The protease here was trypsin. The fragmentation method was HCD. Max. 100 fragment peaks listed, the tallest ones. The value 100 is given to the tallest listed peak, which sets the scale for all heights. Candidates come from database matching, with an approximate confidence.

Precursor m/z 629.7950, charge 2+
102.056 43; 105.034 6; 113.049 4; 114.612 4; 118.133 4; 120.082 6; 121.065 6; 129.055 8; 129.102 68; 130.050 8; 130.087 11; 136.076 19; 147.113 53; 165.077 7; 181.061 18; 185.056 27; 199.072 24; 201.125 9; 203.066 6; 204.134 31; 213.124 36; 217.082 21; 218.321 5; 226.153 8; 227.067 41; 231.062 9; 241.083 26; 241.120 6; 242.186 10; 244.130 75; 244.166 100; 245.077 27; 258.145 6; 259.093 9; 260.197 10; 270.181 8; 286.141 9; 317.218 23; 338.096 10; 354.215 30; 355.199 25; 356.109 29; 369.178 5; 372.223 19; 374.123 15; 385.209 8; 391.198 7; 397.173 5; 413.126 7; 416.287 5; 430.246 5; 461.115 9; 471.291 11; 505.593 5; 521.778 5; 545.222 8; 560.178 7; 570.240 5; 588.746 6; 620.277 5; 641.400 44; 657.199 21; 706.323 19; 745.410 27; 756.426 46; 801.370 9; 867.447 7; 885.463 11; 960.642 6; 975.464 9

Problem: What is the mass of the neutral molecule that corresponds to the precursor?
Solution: Using (m/z − 1.00728) × 2, the mass is 1257.575 Da.

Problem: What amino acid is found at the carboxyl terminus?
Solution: Lysine (K)

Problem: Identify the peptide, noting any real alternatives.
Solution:
1) EDEEN(deam)GLVQPK (confidence 99%)

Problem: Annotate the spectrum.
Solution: 244.166 y2+ | 129.102 y1-H2O+ | 147.113 y1+ | 756.426 y7+ | 641.400 y6+ | 102.056 a1+ | 227.067 b2-H2O+ | 354.215 y3-H2O+ | 356.109 b3-H2O+ | 245.077 b2+ | 241.083 EE-H2O internal | 355.199 y3-NH3+ | 657.199 b6-H2O+ | 217.082 a2+ | 372.223 y3+ | 374.123 b3+ | 471.291 y4+ | 130.087 y1-NH3+ | 885.463 y8+ | 259.093 EE internal | 286.141 N(deam)GL internal | 226.153 y2-H2O+ | 270.181 GLV internal | 385.209 N(deam)GLV internal

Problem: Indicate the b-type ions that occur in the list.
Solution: b2 and b3.

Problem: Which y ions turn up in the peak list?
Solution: y1, y2, y3, y4, y6, y7 and y8.